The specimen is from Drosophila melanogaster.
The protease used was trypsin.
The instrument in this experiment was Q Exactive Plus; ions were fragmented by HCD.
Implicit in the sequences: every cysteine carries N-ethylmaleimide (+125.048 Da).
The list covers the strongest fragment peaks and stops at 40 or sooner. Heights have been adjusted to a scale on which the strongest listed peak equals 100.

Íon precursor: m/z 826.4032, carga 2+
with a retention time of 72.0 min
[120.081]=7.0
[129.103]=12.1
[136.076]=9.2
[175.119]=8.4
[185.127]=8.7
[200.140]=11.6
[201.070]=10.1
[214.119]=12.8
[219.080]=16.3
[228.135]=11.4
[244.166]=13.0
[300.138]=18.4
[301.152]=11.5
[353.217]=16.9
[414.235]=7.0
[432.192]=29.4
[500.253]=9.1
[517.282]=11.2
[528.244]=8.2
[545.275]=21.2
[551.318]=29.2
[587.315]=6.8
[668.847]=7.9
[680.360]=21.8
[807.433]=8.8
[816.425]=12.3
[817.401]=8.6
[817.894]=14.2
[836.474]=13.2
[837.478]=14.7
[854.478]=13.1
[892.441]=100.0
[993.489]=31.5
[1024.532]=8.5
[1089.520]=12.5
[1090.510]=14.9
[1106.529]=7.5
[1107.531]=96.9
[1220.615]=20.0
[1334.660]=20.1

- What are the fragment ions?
  y1 (185.127) | y3 (353.217) | y5 (551.318) | y6 (680.360) | y8 (892.441) | y9 (993.489) | y10 (1107.531) | y11 (1220.615) | y12 (1334.660) | b2 (219.080) | b4 (432.192) | b5 (545.275) | y10-H2O (1089.520) | y10-NH3 (1090.510) | b2-H2O (201.070) | b3-H2O (300.138) | b5-NH3 (528.244) | a5 (517.282) | precursor-H2O(2+) (817.401) | precursor-NH3(2+) (817.894) | internal NI-CO (200.140) | internal VN (214.119) | internal NI (228.135) | internal SVN (301.152) | internal SVNI (414.235)

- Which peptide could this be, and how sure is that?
  MSVNINTPDEPTPAR(+10)
How sure: confident

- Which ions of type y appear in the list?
  y1, y3, y5, y6, y8, y9, y10, y11 and y12.

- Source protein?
  beta-N-acetylhexosaminidase (Hexo1, Q0E8H9), residues 133 to 147.

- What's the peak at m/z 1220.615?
  The ion observed at m/z 1220.615 is y11. It represents the last 11 residues (INTPDEPTPAR), charge 1+.

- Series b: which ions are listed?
  b2, b4 and b5.